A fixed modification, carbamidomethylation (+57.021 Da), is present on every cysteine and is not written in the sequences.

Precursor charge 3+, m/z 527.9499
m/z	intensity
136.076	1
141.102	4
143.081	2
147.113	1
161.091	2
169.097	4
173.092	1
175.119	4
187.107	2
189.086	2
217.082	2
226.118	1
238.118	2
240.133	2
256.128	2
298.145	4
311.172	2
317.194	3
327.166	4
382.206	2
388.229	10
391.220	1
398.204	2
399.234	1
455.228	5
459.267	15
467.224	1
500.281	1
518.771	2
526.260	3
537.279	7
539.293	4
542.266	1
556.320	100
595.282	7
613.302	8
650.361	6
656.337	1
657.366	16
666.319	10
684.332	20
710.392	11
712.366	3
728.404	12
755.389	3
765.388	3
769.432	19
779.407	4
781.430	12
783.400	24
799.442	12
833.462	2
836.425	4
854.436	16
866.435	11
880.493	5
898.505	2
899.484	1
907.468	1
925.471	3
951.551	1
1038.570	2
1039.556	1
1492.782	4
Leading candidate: APSAAQSAVAATPAAAAR
Confidence: almost certain, 99%
Molecular formula: C66H112N22O23
Theoretical neutral mass: 1580.8271 Da
Mass error: +0.5 ppm
Explained intensity: 80%
Bond coverage: 14 of 17
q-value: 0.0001
Protein: Succinyl-CoA:3-ketoacid-coenzyme A transferase (g.39555, A0A1B6GFN6)
Protein positions: 278-295
Measured neutral mass: 1580.828 Da
Explained peaks: 175.119 = y1+, 317.194 = y3+, 388.229 = y4+, 459.267 = y5+, 556.320 = y6+, 657.366 = y7+, 728.404 = y8+, 799.442 = y9+, 898.505 = y10+, 169.097 = b2+, 256.128 = b3+, 327.166 = b4+, 398.204 = b5+, 526.260 = b6+, 684.332 = b8+, 783.400 = b9+, 854.436 = b10+, 925.471 = b11+, 539.293 = y6-NH3+, 710.392 = y8-H2O+, 781.430 = y9-H2O+, 391.220 = y9-H2O++, 880.493 = y10-H2O+, 1038.570 = y12-H2O+, 1039.556 = y12-NH3+, 1492.782 = y17-H2O+, 238.118 = b3-H2O+, 595.282 = b7-H2O+, 666.319 = b8-H2O+, 765.388 = b9-H2O+, 836.425 = b10-H2O+, 907.468 = b11-H2O+, 141.102 = a2+, 656.337 = a8+, 143.081 = int(AA), 173.092 = int(AT), 240.133 = int(PAA), 311.172 = int(PAAA), 382.206 = int(PAAAA), 455.228 = int(PSAAQ)

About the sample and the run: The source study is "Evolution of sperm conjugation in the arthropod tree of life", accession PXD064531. Sample details: organism: Cuerna striata; material: spermatostyles (pooled from several males); extract: SDS-PAGE gel slice, in-gel tryptic digest; fraction: gel slice 3. Digested with trypsin. The measurements were made on Orbitrap Fusion Lumos.